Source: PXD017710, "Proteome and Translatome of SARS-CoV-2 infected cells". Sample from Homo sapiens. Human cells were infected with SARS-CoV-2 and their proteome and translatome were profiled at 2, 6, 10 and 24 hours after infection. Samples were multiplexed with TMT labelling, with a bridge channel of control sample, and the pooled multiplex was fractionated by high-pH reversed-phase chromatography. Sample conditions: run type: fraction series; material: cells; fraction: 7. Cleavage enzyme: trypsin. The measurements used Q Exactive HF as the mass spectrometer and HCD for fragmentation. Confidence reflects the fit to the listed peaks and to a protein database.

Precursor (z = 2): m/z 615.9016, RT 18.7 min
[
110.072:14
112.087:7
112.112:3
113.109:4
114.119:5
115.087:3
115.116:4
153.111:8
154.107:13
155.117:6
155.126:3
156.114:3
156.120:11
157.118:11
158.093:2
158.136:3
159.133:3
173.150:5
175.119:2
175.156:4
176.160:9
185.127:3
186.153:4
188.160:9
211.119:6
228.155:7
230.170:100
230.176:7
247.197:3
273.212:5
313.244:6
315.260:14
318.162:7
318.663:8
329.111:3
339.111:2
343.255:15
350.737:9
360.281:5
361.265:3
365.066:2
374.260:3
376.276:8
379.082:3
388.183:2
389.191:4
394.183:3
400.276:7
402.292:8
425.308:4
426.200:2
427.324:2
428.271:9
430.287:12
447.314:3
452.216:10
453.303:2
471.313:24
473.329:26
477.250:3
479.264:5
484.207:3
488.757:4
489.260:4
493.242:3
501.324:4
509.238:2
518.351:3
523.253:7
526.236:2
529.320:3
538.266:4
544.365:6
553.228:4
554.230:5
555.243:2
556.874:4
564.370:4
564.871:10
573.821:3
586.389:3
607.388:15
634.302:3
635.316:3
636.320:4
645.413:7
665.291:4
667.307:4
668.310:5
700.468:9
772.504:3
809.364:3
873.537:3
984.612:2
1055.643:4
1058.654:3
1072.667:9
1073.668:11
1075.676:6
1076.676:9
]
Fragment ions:
376.276 → y1+ +K[TMT6plex]
447.314 → y2+ +A
645.413 → y4+ +PT
343.255 → b1+ +[TMT6plex]-I
430.287 → b2+ +S
586.389 → b3+ +R
315.260 → a1+
402.292 → a2+
607.388 → parent-NH3++
112.087 → imm R-NH3
230.170 → cleaved tag
Matches:
1. [TMT6plex]-ISRPTAK[TMT6plex], probability 85%
Theoretical neutral mass: 1229.7862 Da
Matched intensity: 29%
Cleavages seen: 5 of 6
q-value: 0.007
Taxon: Homo sapiens
Neutral mass: 1229.789 Da